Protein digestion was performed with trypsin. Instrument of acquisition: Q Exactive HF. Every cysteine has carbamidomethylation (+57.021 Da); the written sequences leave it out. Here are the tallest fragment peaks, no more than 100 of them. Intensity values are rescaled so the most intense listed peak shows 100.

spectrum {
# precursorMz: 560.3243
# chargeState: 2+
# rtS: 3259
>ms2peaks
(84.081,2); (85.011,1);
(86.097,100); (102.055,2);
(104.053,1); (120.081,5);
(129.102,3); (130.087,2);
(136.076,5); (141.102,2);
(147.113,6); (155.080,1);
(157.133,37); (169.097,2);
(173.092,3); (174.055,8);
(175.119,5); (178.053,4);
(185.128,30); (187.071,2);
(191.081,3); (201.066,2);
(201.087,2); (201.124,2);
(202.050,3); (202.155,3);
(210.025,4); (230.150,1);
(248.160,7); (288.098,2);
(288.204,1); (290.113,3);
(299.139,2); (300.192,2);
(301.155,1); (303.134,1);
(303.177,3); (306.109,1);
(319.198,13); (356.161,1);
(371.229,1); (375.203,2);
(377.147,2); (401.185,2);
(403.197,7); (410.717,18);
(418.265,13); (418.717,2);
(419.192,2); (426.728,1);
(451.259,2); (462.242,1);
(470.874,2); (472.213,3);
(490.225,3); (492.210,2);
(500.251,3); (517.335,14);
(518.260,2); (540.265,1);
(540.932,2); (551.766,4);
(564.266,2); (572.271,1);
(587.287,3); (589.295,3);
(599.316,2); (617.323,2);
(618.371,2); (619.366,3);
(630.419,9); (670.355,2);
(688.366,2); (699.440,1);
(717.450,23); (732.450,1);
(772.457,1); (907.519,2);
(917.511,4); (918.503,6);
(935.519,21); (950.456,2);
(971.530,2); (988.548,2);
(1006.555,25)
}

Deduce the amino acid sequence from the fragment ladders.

The precursor sits at m/z 560.3243 with charge 2+, so the neutral mass is 1118.634 Da.

y ladder, starting at 19.018 for water plus a proton, read from the C-terminus:
y1 147.113: +128.095 = K
y2 248.160: +101.047 = T
y3 319.198: +71.038 = A
y4 418.265: +99.067 = V
y5 517.335: +99.070 = V
y6 630.419: +113.084 = L/I
y7 717.450: +87.031 = S
y 935.519: +218.069 = a gap that may be A + M(+15.99), or M + S (this step gives no order)
y 1006.555: +71.036 = A
From the final y ion to the full peptide (MH+): 113.09 = L/I

b series | from N-terminus | start H+ (1.007):
b2 185.128: +184.121 = a gap that may be A + L/I (this step gives no order)
b 403.197: +218.069 = a gap that may be A + M(+15.99), or M + S (this step gives no order)
b 490.225: +87.028 = S

Sequence with mass gaps: LA(218.069 Da)SLVVATK. Each L may be isoleucine.

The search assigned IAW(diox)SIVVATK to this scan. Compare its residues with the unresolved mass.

218.069: W(diox), 218.069 by calculation
The peptide's calculated mass is 1118.634 Da.

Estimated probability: 90%
Ion assignments: 147.113 (y1) | 248.160 (y2) | 319.198 (y3) | 418.265 (y4) | 517.335 (y5) | 630.419 (y6) | 717.450 (y7) | 935.519 (y8) | 1006.555 (y9) | 185.128 (b2) | 403.197 (b3) | 490.225 (b4) | 129.102 (y1-H2O) | 130.087 (y1-NH3) | 230.150 (y2-H2O) | 699.440 (y7-H2O) | 917.511 (y8-H2O) | 988.548 (y9-H2O) | 157.133 (a2) | 375.203 (a3) | 155.080 (internal AT-H2O) | 173.092 (internal AT) | 201.124 (internal SI) | 288.098 (internal W(diox)S-H2O) | 290.113 (internal AW(diox)) | 300.192 (internal SIV) | 306.109 (internal W(diox)S) | 371.229 (internal VVAT) | 377.147 (internal AW(diox)S) | 419.192 (internal W(diox)SI) | 518.260 (internal W(diox)SIV) | 84.081 (Imm-K-NH3) | 86.097 (Imm-L/I)